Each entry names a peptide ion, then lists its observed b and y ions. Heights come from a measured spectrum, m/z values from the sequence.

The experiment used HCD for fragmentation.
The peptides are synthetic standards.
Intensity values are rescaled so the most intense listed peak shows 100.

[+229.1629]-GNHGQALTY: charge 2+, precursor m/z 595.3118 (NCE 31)
182.0812|2 "y1"
283.1288|7 "y2"
362.1904|63 "b5(2+)"
397.7090|100 "b6(2+)"
401.2346|2 "b2"
454.2510|15 "b7(2+)"
504.7748|5 "b8(2+)"
538.2935|7 "b3"
595.3086|16 "y5"
723.3735|7 "b5"
794.4106|7 "b6"
907.4948|4 "b7"

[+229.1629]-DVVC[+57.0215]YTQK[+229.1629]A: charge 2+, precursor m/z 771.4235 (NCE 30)
345.1971|100 "b1"
444.2656|53 "b2"
447.3128|25 "y2"
543.3340|45 "b3"
575.3714|17 "y3"
676.4191|28 "y4"
703.3646|21 "b4"
726.8997|60 "b8(2+)"
839.4824|20 "y5"
866.4280|12 "b5"
967.4756|9 "b6"
999.5131|43 "y6"
1095.5342|7 "b7"
1098.5815|29 "y7"

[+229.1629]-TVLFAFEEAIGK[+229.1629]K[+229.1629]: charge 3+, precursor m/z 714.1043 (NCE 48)
331.2179|100 "b1"
367.2704|2 "y2(2+)"
376.2757|42 "y1"
395.7812|10 "y3(2+)"
430.2863|97 "b2"
452.3232|7 "y4(2+)"
487.8418|9 "y5(2+)"
543.3704|86 "b3"
552.3631|4 "y6(2+)"
616.8843|2 "y7(2+)"
690.4388|56 "b4"
725.9371|2 "y9(2+)"
733.5336|6 "y2"
761.4759|43 "b5"
790.5551|25 "y3"
799.4713|2 "y10(2+)"
903.6392|8 "y4"
908.5443|9 "b6"
974.6763|5 "y5"
1037.5869|6 "b7"
1103.7189|5 "y6"
1166.6295|7 "b8"
1232.7615|3 "y7"
1237.6666|4 "b9"